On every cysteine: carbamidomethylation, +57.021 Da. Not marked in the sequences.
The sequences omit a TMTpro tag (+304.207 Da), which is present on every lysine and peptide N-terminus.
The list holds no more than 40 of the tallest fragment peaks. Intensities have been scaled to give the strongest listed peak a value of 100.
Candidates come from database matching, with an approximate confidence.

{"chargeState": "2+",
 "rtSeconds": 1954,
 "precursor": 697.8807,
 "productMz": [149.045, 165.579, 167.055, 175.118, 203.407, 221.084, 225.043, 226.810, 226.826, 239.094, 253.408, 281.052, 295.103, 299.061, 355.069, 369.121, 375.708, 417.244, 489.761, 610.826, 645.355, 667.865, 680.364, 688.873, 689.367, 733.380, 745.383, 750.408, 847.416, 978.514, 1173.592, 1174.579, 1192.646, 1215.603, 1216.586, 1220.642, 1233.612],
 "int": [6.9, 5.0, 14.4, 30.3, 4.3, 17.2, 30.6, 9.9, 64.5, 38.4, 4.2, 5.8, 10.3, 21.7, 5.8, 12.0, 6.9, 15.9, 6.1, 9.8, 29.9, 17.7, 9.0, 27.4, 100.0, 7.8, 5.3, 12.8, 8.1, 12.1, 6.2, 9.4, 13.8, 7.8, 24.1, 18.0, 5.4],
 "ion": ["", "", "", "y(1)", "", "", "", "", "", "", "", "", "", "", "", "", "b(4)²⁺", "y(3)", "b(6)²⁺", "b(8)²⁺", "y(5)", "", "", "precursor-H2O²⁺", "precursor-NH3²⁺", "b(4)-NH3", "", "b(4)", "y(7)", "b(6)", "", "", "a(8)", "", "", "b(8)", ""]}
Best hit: SRSDVELER (fairly high)
Mods: only the fixed ones; Calculated monoisotopic mass: 1393.7486 Da; Share of listed intensity explained: 47%; Bond coverage: 4 of 8; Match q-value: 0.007; Neutral mass: 1393.747 Da

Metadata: The proteins had been digested by trypsin. The mass spectrometer was Orbitrap Fusion Lumos.